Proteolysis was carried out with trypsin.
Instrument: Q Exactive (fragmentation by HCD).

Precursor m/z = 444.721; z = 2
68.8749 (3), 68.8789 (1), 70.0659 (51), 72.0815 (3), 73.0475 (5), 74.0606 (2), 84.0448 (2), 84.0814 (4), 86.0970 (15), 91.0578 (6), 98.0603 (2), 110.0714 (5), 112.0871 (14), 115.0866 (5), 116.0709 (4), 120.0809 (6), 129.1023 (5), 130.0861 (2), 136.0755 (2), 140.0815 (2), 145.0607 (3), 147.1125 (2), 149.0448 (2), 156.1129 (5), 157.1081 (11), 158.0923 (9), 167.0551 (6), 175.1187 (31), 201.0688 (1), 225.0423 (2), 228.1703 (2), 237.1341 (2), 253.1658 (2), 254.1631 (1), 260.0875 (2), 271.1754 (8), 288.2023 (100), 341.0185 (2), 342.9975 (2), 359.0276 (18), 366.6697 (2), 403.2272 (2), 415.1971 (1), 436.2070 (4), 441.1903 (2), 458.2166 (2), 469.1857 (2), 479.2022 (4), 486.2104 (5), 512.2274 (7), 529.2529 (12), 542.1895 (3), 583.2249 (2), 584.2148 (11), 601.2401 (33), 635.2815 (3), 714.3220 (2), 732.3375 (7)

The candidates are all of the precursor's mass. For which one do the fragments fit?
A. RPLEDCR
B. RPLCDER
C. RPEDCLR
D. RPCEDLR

Selected: D, RPCEDLR.

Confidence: fairly confident
Peaks accounted for: y1 (175.1187) | y2 (288.2023) | y3 (403.2272) | y5 (635.2815) | y6 (732.3375) | y6++ (366.6697) | b2 (254.1631) | b4 (486.2104) | b5 (601.2401) | b6 (714.3220) | y1-H2O (157.1081) | y1-NH3 (158.0923) | y2-NH3 (271.1754) | b2-NH3 (237.1341) | b4-NH3 (469.1857) | b5-H2O (583.2249) | b5-NH3 (584.2148) | a4 (458.2166) | p-NH3++ (436.2070) | int(PC) (201.0688) | Imm-P (70.0659) | Imm-E-H2O (84.0448) | Imm-L/I (86.0970) | Imm-R-NH3 (112.0871)